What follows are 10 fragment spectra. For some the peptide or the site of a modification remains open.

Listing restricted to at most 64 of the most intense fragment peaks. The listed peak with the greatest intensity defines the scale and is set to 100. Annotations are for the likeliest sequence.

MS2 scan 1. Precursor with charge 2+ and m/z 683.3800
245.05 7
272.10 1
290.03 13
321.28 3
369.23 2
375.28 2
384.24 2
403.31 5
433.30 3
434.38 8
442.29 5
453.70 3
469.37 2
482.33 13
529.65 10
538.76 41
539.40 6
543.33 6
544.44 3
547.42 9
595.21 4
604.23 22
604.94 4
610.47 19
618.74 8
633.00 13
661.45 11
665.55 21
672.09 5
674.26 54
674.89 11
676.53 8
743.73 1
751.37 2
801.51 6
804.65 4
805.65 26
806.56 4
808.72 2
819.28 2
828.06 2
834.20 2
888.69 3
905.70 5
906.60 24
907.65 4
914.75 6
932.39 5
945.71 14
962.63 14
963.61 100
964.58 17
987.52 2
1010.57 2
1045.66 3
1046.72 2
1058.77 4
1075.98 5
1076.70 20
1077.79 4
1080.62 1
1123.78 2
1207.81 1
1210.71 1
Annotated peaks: y_2 +K[+8.0142]R[+10.0083] = 321.28, y_3 +I = 434.38, y_4 +I = 547.42, y_5 +E = 676.53, y_6 +E = 805.65, y_7 +T = 906.60, y_8 +G = 963.61, y_8++ = 482.33, y_9 +L = 1076.70, y_9++ = 538.76, y_11++ +GM = 633.00, b_3 +TGM = 290.03, b_8 = 819.28, b_9 +I = 932.39, b_10 +I = 1045.66, y_7-H2O = 888.69, y_9-H2O = 1058.77, b_5-H2O = 442.29, b_6-H2O = 543.33, b_8-H2O = 801.51, a_4 = 375.28, precursor-H2O++ = 674.26, b_6-H2O isotope = 544.44, y_6 isotope = 806.56, y_7 isotope = 907.65, y_8 isotope = 964.58, b_10 isotope = 1046.72, y_9 isotope = 1077.79
Candidate sequences: {"TGMLGTEEIIK[+8.0142]R[+10.0083]": "99%"}
PTMs: a heavy SILAC label on K11 and a heavy SILAC label on R12
Chemical formula: C45[13C]12H102N10[15N]6O19S
Mass error: +0.1 ppm
Share of listed intensity explained: 66%
From protein: pyridoxal kinase (thiD, A0A0H3K777)
Position in protein: 78-89
Measured neutral mass: 1364.745 Da

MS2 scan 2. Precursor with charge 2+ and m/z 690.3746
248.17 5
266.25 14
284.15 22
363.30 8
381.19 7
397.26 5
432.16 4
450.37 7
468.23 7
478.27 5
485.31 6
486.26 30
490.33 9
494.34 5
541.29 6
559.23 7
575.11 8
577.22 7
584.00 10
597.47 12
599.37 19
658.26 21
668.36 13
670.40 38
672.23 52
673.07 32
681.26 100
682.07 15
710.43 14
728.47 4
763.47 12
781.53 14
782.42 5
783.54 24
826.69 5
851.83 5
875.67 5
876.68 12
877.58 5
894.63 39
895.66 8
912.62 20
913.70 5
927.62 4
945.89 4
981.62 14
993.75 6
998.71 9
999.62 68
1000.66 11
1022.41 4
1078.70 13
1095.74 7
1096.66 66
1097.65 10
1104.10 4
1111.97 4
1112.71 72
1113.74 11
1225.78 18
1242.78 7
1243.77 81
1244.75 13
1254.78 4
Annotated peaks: y_2 +EK[+8.0142] = 284.15, y_4 +SD = 486.26, y_5 +I = 599.37, y_6 +A = 670.40, y_7 +I = 783.54, y_8 +E = 912.62, y_9 +S = 999.62, y_10 +L = 1112.71, y_11 +M = 1243.77, b_5 = 597.47, b_6 +I = 710.43, b_7 +A = 781.53, b_8 +I = 894.63, b_9 +S = 981.62, b_10 +D = 1096.66, b_11 +E = 1225.78, y_2-H2O = 266.25, y_10-NH3 = 1095.74, b_3-H2O = 363.30, b_4-H2O = 450.37, b_7-H2O = 763.47, b_8-H2O = 876.68, b_10-H2O = 1078.70, precursor-H2O++ = 681.26, b_7 isotope = 782.42, b_8 isotope = 895.66, y_8 isotope = 913.70, y_9 isotope = 1000.66, b_10 isotope = 1097.65, y_10 isotope = 1113.74, y_11 isotope = 1244.75
Candidate sequences: {"K[+8.0142]MLSEIAISDEK[+8.0142]": "99%"}
PTMs: a heavy SILAC label on K1 and a heavy SILAC label on K12
Chemical formula: C46[13C]12H102N10[15N]4O21S
Mass error: -0.2 ppm
Share of listed intensity explained: 73%
From protein: Large ribosomal subunit protein bL20 (rplT, A6QHL2)
Position in protein: 93-104
Measured neutral mass: 1378.735 Da

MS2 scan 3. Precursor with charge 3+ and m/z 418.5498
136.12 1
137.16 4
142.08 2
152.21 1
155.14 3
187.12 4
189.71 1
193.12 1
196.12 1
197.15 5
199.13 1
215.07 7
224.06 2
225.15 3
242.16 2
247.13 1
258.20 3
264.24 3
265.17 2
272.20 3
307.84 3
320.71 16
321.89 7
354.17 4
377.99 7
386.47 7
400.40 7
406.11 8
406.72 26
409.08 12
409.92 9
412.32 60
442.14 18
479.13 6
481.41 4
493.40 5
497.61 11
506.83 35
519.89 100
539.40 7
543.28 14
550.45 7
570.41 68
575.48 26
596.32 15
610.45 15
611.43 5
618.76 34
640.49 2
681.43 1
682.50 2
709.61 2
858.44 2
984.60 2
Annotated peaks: y_1 +K[+8.0142] = 155.14, y_4 +DK[+8.0142]S = 493.40, y_5 +F = 640.49, y_5++ = 320.71, y_7++ +GD = 406.72, b_6++ = 307.84, b_10++ = 550.45, b_3-NH3 = 354.17, b_6-H2O = 596.32, b_4 or y_8++ = 442.14, b_9-H2O++ or y_9-H2O++ = 497.61, y_9++ or b_9++ = 506.83, precursor-H2O+++ = 412.32
Candidate sequences: {"QIEAGDFDK[+8.0142]SK[+8.0142]": "99%"}
PTMs: a heavy SILAC label on K9 and a heavy SILAC label on K11
Chemical formula: C41[13C]12H84N10[15N]4O20
Mass error: +0.4 ppm
Share of listed intensity explained: 35%
From protein: 5-methyltetrahydropteroyltriglutamate--homocysteine methyltransferase (metE, A6QE38)
Position in protein: 269-279
Measured neutral mass: 1252.628 Da

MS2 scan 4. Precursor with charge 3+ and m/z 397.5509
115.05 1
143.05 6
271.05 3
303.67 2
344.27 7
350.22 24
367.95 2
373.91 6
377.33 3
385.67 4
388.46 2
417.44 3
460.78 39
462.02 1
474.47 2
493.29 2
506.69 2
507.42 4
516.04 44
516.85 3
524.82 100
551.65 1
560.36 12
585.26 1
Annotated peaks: y_7++ = 417.44, y_8++ +S = 460.78, y_9++ +Q = 524.82, y_10++ +A = 560.36, y_10+++ = 373.91, b_2 +AA = 143.05, b_3 +Q = 271.05, b_6 +SNL = 585.26, y_9-H2O++ = 516.04
Candidate sequences: {"AAQSNLIHSNK[+8.0142]": "99%"}
PTMs: a heavy SILAC label on K11
Chemical formula: C43[13C]6H83N15[15N]2O17
Mass error: +1.2 ppm
Share of listed intensity explained: 78%
From protein: Small ribosomal subunit protein bS20 (rpsT, A6QHC8)
Position in protein: 60-70
Measured neutral mass: 1189.631 Da

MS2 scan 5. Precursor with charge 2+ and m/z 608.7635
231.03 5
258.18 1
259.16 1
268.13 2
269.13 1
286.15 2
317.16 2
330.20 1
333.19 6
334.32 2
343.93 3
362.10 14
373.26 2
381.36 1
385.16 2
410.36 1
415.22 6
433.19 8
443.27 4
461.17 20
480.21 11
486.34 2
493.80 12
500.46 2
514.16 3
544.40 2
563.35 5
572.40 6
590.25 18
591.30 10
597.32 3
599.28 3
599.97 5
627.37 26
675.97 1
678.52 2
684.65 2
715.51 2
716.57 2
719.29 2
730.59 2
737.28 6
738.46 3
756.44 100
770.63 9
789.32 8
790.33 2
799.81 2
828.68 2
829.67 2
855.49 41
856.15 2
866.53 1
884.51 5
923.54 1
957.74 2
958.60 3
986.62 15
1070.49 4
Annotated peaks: y_3 +GEK = 333.19, y_4 +F = 480.21, y_5 +F = 627.37, y_6 +E = 756.44, y_7 +V = 855.49, y_8 +M = 986.62, y_8++ = 493.80, b_2 +N[+0.9840]D = 231.03, b_3 +M = 362.10, b_4 +V = 461.17, b_5 +E = 590.25, b_6 +F = 737.28, b_7 +F = 884.51, b_9 +GE = 1070.49, b_4-H2O = 443.27, a_4 = 433.19, precursor-H2O++ = 599.97
Candidate sequences: {"N[+0.9840]DMVEFFGEK": "99%"}
PTMs: deamidation on N1
Chemical formula: C54H77N11O19S
Mass error: +0.5 ppm
Share of listed intensity explained: 73%
From protein: 5-methyltetrahydropteroyltriglutamate--homocysteine methyltransferase (metE, A6QE38)
Position in protein: 477-486
Measured neutral mass: 1215.512 Da

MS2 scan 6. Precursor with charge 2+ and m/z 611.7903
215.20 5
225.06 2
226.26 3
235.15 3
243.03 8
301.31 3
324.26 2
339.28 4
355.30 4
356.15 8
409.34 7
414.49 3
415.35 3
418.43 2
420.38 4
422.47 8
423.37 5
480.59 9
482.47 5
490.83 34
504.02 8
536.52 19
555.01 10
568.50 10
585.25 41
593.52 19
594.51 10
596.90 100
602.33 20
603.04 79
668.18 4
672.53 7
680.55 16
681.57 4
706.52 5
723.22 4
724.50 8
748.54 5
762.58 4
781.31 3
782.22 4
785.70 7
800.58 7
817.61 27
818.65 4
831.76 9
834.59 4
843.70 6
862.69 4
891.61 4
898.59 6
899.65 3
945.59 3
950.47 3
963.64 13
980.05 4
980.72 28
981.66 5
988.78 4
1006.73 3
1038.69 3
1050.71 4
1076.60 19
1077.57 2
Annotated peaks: y_5 = 680.55, y_6 +H = 817.61, y_7 +Y = 980.72, y_7++ = 490.83, b_5 = 672.53, b_7 +QY = 963.64, b_8 +L = 1076.60, b_7-H2O = 945.59, a_2 = 215.20, precursor-H2O++ = 603.04, y_5 isotope = 681.57, y_6 isotope = 818.65, y_7 isotope = 981.66, b_8 isotope = 1077.57
Candidate sequences: {"[+26.0157]-SEYHEQYLK": "70%"}
Measured neutral mass: 1221.566 Da

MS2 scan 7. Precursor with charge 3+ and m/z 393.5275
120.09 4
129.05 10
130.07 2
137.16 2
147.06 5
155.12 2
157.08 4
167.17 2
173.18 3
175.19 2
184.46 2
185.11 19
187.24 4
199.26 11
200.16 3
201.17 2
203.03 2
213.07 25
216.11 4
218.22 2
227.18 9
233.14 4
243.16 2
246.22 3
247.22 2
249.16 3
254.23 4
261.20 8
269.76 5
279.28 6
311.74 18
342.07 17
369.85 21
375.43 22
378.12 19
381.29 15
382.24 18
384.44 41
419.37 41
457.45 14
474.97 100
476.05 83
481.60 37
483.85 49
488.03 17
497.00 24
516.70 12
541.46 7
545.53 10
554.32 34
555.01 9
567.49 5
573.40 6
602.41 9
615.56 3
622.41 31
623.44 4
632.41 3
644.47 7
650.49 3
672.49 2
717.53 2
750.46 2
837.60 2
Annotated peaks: y_1 +K = 147.06, y_2 +A = 218.22, y_5 +FEQ = 622.41, y_5++ = 311.74, y_6 +K = 750.46, y_7++ +S = 419.37, y_8++ +E = 483.85, y_9++ +D = 541.46, b_2 +[+26.0157]-AD = 213.07, b_3 +E = 342.07, b_5++ +SK = 279.28, b_8++ +FEQ = 481.60, b_9++ +A = 516.70, y_1-H2O = 129.05, a_2 = 185.11, y_4 or y_8-H2O++ = 474.97, Imm-F = 120.09, y_5 isotope = 623.44
Candidate sequences: {"[+26.0157]-ADESKFEQAK": "80%"}
Measured neutral mass: 1177.561 Da

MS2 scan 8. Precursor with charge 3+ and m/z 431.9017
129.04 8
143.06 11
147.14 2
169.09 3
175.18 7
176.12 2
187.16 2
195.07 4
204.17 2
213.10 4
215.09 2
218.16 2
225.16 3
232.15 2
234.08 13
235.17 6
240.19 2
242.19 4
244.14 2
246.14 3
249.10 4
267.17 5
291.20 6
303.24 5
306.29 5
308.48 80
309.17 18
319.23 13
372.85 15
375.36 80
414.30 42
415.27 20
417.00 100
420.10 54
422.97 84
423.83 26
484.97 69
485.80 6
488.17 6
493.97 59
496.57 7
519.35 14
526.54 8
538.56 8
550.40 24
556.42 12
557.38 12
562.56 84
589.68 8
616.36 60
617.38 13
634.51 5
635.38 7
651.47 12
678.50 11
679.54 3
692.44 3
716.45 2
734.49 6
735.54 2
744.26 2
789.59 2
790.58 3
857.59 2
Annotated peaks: y_1 +R = 175.18, y_3 +GS = 319.23, y_5 +AE = 519.35, y_6 +P = 616.36, y_7++ +K = 372.85, y_8 +L = 857.59, y_9++ +E = 493.97, y_10++ +H = 562.56, y_10+++ = 375.36, b_4 = 550.40, b_5 +K = 678.50, y_2-H2O = 244.14, y_9-H2O++ = 484.97, y_6 isotope = 617.38, b_5 isotope = 679.54
Candidate sequences: {"[+57.0215]-LHELKPAEGSR": "75%"}
Measured neutral mass: 1292.683 Da

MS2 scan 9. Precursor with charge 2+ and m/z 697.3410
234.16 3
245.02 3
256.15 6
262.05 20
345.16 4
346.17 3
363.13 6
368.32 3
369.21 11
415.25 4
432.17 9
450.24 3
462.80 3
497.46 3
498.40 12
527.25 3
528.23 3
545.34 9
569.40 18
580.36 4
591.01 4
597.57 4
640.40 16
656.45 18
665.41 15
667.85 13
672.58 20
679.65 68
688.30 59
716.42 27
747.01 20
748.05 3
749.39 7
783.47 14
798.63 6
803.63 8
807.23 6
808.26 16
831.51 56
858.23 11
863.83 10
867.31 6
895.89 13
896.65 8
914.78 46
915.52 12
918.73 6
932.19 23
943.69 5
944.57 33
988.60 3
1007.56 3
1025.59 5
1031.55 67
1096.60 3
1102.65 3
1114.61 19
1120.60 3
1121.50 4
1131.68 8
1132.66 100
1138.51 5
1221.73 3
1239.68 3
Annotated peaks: y_2 +TK[+8.0142] = 256.15, y_3 +I = 369.21, y_4 +E = 498.40, y_5 +A = 569.40, y_6 +F = 716.42, y_7 +D = 831.51, y_8 +L = 944.57, y_9 +S = 1031.55, y_10 +T = 1132.66, y_11++ +M[+15.9949] = 640.40, b_2 +NM[+15.9949] = 262.05, b_3 +T = 363.13, b_4 +S = 450.24, b_9 = 1025.59, b_10 +I = 1138.51, b_11 +T = 1239.68, y_10-H2O = 1114.61, b_2-NH3 = 245.02, b_3-H2O = 345.16, b_4-H2O = 432.17, b_5-H2O = 545.34, b_7-NH3 = 808.26, b_9-H2O = 1007.56, b_10-H2O = 1120.60, b_10-NH3 = 1121.50, a_2 = 234.16, precursor-H2O++ = 688.30
Candidate sequences: {"NM[+15.9949]TSLDFAEITK[+8.0142]": "99%"}
PTMs: oxidation on M2 and a heavy SILAC label on K12
Chemical formula: C53[13C]6H96N12[15N]2O22S
Mass error: -0.8 ppm
Share of listed intensity explained: 57%
From protein: Large ribosomal subunit protein uL2 (rplB, A6QJ89)
Position in protein: 15-26
Measured neutral mass: 1392.667 Da

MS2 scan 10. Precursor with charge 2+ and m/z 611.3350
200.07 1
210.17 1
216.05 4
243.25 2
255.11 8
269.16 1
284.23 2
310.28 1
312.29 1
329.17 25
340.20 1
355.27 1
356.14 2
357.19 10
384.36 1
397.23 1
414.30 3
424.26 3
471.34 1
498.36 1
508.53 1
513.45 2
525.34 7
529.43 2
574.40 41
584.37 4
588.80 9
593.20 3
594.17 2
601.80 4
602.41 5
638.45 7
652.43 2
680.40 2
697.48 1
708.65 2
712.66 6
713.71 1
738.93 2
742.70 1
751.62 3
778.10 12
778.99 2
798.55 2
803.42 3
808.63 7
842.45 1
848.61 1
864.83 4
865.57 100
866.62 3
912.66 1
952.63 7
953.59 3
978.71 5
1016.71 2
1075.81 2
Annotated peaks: y_2 +YK = 310.28, y_3 +N = 424.26, y_4 +T = 525.34, y_5 +L = 638.45, y_6 +L = 751.62, y_7 +G = 808.63, y_8 +G = 865.57, y_9 +L = 978.71, b_2 +[+57.0215]-WL = 357.19, b_3 +G = 414.30, b_5 +GL = 584.37, b_6 +L = 697.48, b_7 +T = 798.55, a_1 = 216.05, a_2 = 329.17, precursor-H2O++ = 602.41, y_8 isotope = 866.62
Candidate sequences: {"[+57.0215]-WLGGLLTNYK": "70%", "[+57.0215]-WLGGILTNYK": "20%"}
Measured neutral mass: 1220.655 Da

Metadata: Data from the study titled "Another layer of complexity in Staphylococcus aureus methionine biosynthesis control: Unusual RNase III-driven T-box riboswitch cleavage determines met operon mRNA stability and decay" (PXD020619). The sample originates from Staphylococcus aureus subsp. aureus str. Newman. Protein digestion was performed with trypsin. Fragment m/z values are accurate only to about 0.5.